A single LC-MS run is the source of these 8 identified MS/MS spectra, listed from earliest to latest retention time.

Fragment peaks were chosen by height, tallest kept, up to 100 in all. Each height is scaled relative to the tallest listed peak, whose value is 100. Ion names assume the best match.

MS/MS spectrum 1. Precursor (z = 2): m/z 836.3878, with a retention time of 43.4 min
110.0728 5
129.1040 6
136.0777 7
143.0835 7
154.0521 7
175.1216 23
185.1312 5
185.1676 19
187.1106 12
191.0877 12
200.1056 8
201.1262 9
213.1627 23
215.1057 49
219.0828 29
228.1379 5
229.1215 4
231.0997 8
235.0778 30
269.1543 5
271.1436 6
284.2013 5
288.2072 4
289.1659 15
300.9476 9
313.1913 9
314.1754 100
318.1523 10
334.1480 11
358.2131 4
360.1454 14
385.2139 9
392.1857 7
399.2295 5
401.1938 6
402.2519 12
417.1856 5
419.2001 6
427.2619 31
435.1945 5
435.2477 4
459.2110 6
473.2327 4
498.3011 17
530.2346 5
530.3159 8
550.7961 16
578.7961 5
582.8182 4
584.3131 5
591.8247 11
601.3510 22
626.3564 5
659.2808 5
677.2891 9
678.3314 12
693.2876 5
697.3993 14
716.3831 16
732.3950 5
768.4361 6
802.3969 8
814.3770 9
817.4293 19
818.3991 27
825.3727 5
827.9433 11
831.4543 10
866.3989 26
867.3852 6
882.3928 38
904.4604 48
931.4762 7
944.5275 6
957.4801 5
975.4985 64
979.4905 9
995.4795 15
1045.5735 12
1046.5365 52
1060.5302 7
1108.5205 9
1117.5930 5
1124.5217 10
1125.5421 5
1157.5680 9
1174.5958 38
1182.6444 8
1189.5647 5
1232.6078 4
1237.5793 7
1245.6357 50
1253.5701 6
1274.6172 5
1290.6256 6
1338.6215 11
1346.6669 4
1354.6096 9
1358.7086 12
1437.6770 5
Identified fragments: 175.1216 is y1 +R, 288.2072 is y2 +I, 435.2477 is y3 +M[+15.9949], 678.3314 is y5 +NE, 825.3727 is y6 +M[+15.9949], 882.3928 is y7 +G, 995.4795 is y8 +I, 1124.5217 is y9 +E, 1253.5701 is y10 +E, 1354.6096 is y11 +T, 219.0828 is b2 +SM, 318.1523 is b3 +V, 419.2001 is b4 +T, 677.2891 is b6 +EE, 818.3991 is y7-CH4SO, 931.4762 is y8-CH4SO, 1060.5302 is y9-CH4SO, 1189.5647 is y10-CH4SO, 1290.6256 is y11-CH4SO, 401.1938 is b4-H2O, 530.2346 is b5-H2O, 659.2808 is b6-H2O, 191.0877 is a2
Putative IDs:
- SMVTEEIGM[+15.9949]NEM[+15.9949]IR (strong)
Modifications: oxidation on M9 and oxidation on M12
Intensity explained: 20%
Residues the ladder does not order: S1-M2, N10-E11
Probably co-isolated: DVVIAQAASTDAQINR (2+, m/z 836.45): 215.1057 is b2, 289.1659 is y2, 314.1754 is b3, 402.2519 is y3, 427.2619 is b4, 498.3011 is b5, 530.3159 is y4, 601.3510 is y5, 626.3564 is b6, 697.3993 is b7, 716.3831 is y6, 768.4361 is b8, 817.4293 is y7, 904.4604 is y8, 975.4985 is y9, 1046.5365 is y10, 1174.5958 is y11, 1245.6357 is y12

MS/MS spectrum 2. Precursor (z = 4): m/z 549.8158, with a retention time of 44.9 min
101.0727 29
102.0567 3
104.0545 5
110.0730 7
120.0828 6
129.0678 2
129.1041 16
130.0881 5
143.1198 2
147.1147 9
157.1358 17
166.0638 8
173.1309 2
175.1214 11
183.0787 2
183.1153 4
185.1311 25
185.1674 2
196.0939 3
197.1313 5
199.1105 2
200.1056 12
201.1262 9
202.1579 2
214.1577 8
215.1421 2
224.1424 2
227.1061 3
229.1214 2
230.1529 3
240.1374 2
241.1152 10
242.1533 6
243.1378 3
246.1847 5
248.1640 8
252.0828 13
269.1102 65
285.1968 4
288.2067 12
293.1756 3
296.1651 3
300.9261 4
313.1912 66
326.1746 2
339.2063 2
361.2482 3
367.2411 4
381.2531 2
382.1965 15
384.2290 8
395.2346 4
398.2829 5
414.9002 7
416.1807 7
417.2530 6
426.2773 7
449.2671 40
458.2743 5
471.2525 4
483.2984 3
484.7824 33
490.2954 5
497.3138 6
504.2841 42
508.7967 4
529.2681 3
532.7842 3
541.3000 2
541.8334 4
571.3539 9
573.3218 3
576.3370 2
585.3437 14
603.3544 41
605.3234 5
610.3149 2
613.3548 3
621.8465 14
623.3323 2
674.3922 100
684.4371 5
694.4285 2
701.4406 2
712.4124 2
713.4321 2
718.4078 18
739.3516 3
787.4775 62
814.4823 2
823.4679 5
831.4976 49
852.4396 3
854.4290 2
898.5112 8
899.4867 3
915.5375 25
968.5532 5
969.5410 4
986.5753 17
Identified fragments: 175.1214 is y1 +R, 585.3437 is y5, 293.1756 is y5(2+), 814.4823 is y7 +TK, 915.5375 is y8 +T, 458.2743 is y8(2+), 508.7967 is y9(2+) +T, 573.3218 is y10(2+) +E, 621.8465 is y11(2+) +P, 414.9002 is y11(3+), 229.1214 is b2 +EV, 471.2525 is b4 +IE, 603.3544 is b16(3+), 898.5112 is y8-NH3, 449.2671 is y8-H2O(2+), 694.4285 is b6-H2O, 823.4679 is b7-H2O, 102.0567 is a1, 201.1262 is a2
Putative IDs:
- EVIEKLELPETTTKPVVDR (very strong)
Modifications: none
Intensity explained: 19%
Residues the ladder does not order: E1-V2, I3-E4, K5-L8, T13-K14, P15-V16, V17-D18
Probably co-isolated: MHILDEITK (2+, m/z 550.30): 147.1147 is y1, 248.1640 is y2, 269.1102 is b2, 361.2482 is y3, 382.1965 is b3, 490.2954 is y4, 605.3234 is y5, 718.4078 is y6, 739.3516 is b6, 831.4976 is y7, 852.4396 is b7, 968.5532 is y8

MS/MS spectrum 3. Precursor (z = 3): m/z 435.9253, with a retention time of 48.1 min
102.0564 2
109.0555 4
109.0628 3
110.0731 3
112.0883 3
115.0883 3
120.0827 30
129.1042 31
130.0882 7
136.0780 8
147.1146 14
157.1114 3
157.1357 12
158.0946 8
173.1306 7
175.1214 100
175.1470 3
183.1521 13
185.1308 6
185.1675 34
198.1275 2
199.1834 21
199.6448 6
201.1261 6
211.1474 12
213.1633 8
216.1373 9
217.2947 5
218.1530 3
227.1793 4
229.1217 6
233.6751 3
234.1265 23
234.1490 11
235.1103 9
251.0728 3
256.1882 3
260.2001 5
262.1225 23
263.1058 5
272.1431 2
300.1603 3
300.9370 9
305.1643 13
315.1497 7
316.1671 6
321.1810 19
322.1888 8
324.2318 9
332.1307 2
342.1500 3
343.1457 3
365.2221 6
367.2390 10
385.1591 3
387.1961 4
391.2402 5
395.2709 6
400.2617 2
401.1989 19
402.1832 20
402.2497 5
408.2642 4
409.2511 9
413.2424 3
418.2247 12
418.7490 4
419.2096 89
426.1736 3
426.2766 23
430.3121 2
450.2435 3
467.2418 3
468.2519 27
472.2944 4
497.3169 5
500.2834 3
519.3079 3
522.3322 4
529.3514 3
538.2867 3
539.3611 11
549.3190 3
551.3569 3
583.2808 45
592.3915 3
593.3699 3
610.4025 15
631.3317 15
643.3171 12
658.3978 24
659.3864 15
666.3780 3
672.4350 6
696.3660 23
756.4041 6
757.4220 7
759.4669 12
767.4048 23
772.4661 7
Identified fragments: 147.1146 is y1 +K, 234.1490 is y2 +S, 321.1810 is y3 +S, 468.2519 is y4 +F, 583.2808 is y5 +D, 696.3660 is y6 +L, 767.4048 is y7 +A, 216.1373 is b2 +SK, 426.2766 is b4 +PI, 539.3611 is b5 +I, 610.4025 is b6 +A, 129.1042 is y1-H2O, 130.0882 is y1-NH3, 109.0628 is y2-NH3(2+), 450.2435 is y4-H2O, 198.1275 is b2-H2O, 408.2642 is b4-H2O, 409.2511 is b4-NH3, 522.3322 is b5-NH3, 592.3915 is b6-H2O, 593.3699 is b6-NH3, 300.1603 is internal-ALD, 324.2318 is internal-PII, 395.2709 is internal-PIIA, 413.2424 is internal-IALD, 120.0827 is imm(F)
Putative IDs:
- SKPIIALDFSSK (very strong)
Modifications: none
Intensity explained: 32%
Residues the ladder does not order: S1-K2, P3-I4

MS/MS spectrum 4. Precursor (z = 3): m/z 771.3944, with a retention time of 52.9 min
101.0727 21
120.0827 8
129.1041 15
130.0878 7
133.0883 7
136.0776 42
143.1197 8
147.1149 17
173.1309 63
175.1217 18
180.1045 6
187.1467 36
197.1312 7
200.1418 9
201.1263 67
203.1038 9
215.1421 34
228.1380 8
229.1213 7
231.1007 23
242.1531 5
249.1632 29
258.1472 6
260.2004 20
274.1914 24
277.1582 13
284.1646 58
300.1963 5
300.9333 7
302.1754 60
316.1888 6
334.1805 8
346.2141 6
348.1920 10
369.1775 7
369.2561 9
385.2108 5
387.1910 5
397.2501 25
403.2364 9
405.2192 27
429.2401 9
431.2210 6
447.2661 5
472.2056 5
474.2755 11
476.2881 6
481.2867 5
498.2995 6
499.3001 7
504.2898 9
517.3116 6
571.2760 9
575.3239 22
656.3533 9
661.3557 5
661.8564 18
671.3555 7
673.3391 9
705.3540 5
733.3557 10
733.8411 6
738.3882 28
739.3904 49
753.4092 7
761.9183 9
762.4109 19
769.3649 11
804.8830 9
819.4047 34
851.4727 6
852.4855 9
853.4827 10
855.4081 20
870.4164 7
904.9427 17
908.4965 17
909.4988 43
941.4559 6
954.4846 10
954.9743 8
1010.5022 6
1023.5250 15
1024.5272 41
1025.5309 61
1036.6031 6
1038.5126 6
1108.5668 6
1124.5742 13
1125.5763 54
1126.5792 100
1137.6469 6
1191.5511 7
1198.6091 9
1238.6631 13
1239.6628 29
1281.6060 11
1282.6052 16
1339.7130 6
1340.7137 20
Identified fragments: 147.1149 is y1 +K, 346.2141 is y3 +AQ, 733.3557 is y7, 870.4164 is y8 +H, 941.4559 is y9 +A, 1191.5511 is y11 +SY, 733.8411 is y13(2+) +FQ, 769.3649 is y14(2+) +A, 804.8830 is y15(2+) +A, 855.4081 is y16(2+) +T, 904.9427 is y17(2+) +V, 954.4846 is y18(2+) +V, 277.1582 is b2 +YL, 405.2192 is b3 +Q, 504.2898 is b4 +V, 129.1041 is y1-H2O, 130.0878 is y1-NH3, 258.1472 is y2-NH3, 1010.5022 is b19-H2O(2+), 249.1632 is a2, 101.0727 is imm(Q), 120.0827 is imm(F), 136.0776 is imm(Y)
Putative IDs:
- YLQVVTAAFQSYAHGTNDAQK (very strong)
Modifications: none
Intensity explained: 18%
Residues the ladder does not order: Y1-L2, F9-Q10, S11-Y12, G15-D18, A19-Q20

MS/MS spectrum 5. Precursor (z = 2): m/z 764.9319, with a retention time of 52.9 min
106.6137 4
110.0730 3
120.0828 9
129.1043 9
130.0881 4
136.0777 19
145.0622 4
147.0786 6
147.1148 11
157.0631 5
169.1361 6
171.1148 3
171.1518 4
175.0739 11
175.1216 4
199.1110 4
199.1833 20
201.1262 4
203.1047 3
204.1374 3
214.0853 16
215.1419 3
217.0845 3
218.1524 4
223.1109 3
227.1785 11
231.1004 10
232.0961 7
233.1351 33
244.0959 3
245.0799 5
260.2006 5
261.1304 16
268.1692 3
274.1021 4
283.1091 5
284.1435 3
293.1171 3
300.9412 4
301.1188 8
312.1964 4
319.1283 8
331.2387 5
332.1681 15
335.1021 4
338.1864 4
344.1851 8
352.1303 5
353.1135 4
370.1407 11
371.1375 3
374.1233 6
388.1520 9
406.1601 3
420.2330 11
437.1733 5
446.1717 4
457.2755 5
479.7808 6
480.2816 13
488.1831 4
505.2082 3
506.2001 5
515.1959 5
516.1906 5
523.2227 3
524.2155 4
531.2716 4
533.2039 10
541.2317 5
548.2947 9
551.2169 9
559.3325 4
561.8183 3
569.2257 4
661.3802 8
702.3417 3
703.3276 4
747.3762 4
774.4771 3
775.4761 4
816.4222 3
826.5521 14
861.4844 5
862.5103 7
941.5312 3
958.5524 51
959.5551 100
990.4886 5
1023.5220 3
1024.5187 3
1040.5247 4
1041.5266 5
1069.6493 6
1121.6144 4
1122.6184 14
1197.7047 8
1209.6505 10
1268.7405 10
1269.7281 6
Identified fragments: 147.1148 is y1 +K, 218.1524 is y2 +A, 331.2387 is y3 +L, 826.5521 is y8, 1069.6493 is y10 +DQ, 1197.7047 is y11 +Q, 1268.7405 is y12 +A, 261.1304 is b2 +M[+15.9949]I, 332.1681 is b3 +A, 129.1043 is y1-H2O, 130.0881 is y1-NH3, 201.1262 is y2-NH3, 268.1692 is b3-CH4SO, 233.1351 is a2
Putative IDs:
- M[+15.9949]IAQDQPITAILAK (strong)
Modifications: oxidation on M1
Intensity explained: 18%
Residues the ladder does not order: M1-I2, D5-Q6, P7-I11
Probably co-isolated: SSGSSYPSLLQC[+57.0215]LK (2+, m/z 763.89): 175.0739 is b2, 232.0961 is b3, 260.2006 is y2, 319.1283 is b4, 406.1601 is b5, 420.2330 is y3, 548.2947 is y4, 569.2257 is b6, 661.3802 is y5, 958.5524 is y8, 1121.6144 is y9

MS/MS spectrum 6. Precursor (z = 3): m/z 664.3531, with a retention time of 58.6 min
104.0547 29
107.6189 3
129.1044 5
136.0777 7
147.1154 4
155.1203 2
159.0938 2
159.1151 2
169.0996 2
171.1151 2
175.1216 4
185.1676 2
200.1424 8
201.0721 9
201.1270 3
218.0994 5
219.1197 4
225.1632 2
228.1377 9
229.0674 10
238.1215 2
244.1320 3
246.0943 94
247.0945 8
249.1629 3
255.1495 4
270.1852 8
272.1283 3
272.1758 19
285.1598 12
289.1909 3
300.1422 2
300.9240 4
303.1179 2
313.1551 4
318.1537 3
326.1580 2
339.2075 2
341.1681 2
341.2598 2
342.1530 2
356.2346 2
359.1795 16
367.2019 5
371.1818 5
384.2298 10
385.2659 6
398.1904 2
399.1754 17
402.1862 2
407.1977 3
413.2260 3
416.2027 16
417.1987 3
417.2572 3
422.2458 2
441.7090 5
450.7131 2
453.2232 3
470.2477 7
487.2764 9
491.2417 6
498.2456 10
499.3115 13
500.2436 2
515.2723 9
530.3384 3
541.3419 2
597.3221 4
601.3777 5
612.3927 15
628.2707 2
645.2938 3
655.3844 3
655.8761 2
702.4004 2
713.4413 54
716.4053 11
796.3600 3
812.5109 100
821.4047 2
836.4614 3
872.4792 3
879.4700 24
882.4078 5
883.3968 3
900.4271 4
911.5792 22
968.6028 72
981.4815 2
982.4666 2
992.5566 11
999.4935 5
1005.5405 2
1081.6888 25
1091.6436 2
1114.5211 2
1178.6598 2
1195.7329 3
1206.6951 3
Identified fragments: 147.1154 is y1 +K, 289.1909 is y3 +AA, 530.3384 is y5 +LQ, 601.3777 is y6 +A, 716.4053 is y7 +D, 879.4700 is y8 +Y, 992.5566 is y9 +I, 1178.6598 is y11 +SV, 645.2938 is b6, 407.1977 is b8(2+) +PA, 900.4271 is b9 +S, 450.7131 is b9(2+), 999.4935 is b10 +V, 500.2436 is b10(2+), 129.1044 is y1-H2O, 200.1424 is y2-H2O, 201.1270 is y2-NH3, 628.2707 is b6-NH3, 796.3600 is b8-NH3, 398.1904 is b8-H2O(2+), 882.4078 is b9-H2O, 883.3968 is b9-NH3, 441.7090 is b9-H2O(2+), 981.4815 is b10-H2O, 982.4666 is b10-NH3, 491.2417 is b10-H2O(2+), 136.0777 is imm(Y)
Putative IDs:
- QKEGSDPASVIYDALQAAK (strong)
Modifications: none
Intensity explained: 16%
Residues the ladder does not order: Q1-D6, P7-A8, L15-Q16
Probably co-isolated: MNLGVVTLNLPR (2+, m/z 663.89): 175.1216 is y1, 246.0943 is b2, 272.1758 is y2, 359.1795 is b3, 416.2027 is b4, 515.2723 is b5, 612.3927 is y5, 713.4413 is y6, 812.5109 is y7, 911.5792 is y8, 968.6028 is y9, 1081.6888 is y10, 1195.7329 is y11

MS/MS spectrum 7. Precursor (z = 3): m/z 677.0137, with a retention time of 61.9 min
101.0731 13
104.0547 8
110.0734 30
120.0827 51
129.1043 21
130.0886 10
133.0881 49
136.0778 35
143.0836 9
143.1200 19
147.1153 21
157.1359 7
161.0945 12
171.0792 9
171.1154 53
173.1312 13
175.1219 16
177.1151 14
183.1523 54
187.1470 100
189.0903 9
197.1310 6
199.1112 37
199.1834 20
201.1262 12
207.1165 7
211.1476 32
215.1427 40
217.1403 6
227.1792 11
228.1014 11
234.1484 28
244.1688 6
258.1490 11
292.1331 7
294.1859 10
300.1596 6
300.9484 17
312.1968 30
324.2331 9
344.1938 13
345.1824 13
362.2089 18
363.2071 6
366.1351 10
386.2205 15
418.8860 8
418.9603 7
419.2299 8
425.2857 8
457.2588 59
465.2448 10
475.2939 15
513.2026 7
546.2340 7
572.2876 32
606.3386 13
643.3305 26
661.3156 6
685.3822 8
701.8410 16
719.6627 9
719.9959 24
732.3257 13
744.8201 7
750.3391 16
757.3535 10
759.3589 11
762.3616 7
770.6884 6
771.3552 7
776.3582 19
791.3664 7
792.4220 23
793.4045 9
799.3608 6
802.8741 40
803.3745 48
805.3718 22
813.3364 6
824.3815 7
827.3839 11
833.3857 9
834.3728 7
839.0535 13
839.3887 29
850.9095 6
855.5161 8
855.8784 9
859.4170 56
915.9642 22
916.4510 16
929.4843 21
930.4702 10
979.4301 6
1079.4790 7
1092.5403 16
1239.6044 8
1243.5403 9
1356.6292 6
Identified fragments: 147.1153 is y1 +K, 234.1484 is y2 +S, 362.2089 is y3 +Q, 475.2939 is y4 +I, 606.3386 is y5 +M, 792.4220 is y6 +W, 929.4843 is y7 +H, 465.2448 is y7(2+), 1092.5403 is y8 +Y, 1239.6044 is y9 +F, 701.8410 is y10(2+) +Y, 759.3589 is y11(2+) +D, 802.8741 is y12(2+) +S, 859.4170 is y13(2+) +L, 915.9642 is y14(2+) +I, 643.3305 is y15(3+) +P, 199.1112 is b2 +TP, 312.1968 is b3 +I, 425.2857 is b4 +L, 129.1043 is y1-H2O, 130.0886 is y1-NH3, 344.1938 is y3-H2O, 345.1824 is y3-NH3, 850.9095 is y13-NH3(2+), 294.1859 is b3-H2O, 171.1154 is a2, 324.2331 is internal-PIL, 366.1351 is internal-SDY, 513.2026 is internal-SDYF, 101.0731 is imm(Q), 104.0547 is imm(M), 110.0734 is imm(H), 120.0827 is imm(F), 136.0778 is imm(Y), 803.3745 is y12(2+) 13C
Putative IDs:
- TPILSDYFYHWMIQSK (very strong)
Modifications: none
Intensity explained: 44%
Residues the ladder does not order: none

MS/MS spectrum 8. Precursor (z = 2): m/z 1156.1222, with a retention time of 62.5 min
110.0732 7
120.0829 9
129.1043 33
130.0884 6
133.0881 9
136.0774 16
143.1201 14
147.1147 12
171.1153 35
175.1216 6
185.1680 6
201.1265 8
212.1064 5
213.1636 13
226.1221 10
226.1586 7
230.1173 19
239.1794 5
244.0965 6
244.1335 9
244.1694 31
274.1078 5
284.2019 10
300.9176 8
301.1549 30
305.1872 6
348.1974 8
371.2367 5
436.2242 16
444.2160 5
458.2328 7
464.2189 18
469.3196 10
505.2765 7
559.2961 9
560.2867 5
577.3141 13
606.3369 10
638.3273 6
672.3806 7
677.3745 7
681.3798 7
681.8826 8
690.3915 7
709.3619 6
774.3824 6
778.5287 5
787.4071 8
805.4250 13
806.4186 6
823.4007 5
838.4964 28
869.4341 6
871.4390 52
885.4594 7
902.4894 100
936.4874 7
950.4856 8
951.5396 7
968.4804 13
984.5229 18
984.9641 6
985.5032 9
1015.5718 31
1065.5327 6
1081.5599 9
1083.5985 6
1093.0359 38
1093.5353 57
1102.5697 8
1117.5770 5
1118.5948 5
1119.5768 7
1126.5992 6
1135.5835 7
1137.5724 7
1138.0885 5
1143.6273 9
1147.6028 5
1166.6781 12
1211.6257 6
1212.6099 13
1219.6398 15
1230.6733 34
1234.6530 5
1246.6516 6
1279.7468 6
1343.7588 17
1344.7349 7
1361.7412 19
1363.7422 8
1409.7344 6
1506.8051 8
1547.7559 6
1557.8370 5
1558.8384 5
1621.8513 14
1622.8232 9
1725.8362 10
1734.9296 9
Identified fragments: 147.1147 is y1 +K, 606.3369 is y5, 677.3745 is y6 +A, 902.4894 is y8 +PQ, 1015.5718 is y9 +L, 1143.6273 is y10 +Q, 1230.6733 is y11 +S, 1343.7588 is y12 +L, 672.3806 is y12(2+), 1621.8513 is y14 +DY, 1734.9296 is y15 +L, 230.1173 is b2 +TQ, 301.1549 is b3 +A, 464.2189 is b4 +Y, 577.3141 is b5 +L, 690.3915 is b6 +L, 805.4250 is b7 +D, 968.4804 is b8 +Y, 1081.5599 is b9 +L, 1409.7344 is b12 +SQL, 1506.8051 is b13 +P, 129.1043 is y1-H2O, 130.0884 is y1-NH3, 885.4594 is y8-NH3, 1126.5992 is y10-NH3, 1279.7468 is y12-CH4SO, 212.1064 is b2-H2O, 559.2961 is b5-H2O, 560.2867 is b5-NH3, 787.4071 is b7-H2O, 950.4856 is b8-H2O, 436.2242 is a4, 1147.6028 is precursor-NH3(2+), 348.1974 is internal-AYL, 505.2765 is internal-YLLD, 136.0774 is imm(Y)
Putative IDs:
- TQAYLLDYLSQLPQANM[+15.9949]VVK (very strong)
Modifications: oxidation on M17
Intensity explained: 43%
Residues the ladder does not order: T1-Q2, N16-V19

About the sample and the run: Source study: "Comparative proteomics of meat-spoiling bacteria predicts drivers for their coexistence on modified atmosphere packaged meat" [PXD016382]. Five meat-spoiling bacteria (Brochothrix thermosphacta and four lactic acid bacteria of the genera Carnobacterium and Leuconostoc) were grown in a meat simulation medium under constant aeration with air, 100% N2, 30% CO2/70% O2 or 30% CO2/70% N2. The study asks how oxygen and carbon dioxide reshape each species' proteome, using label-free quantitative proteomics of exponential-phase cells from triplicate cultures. Recorded for this sample: material: bacterial cells; medium: meat simulation medium; time: exponential growth phase. Digestion protease: trypsin. Fragmentation: HCD; instrument: Q Exactive HF-X.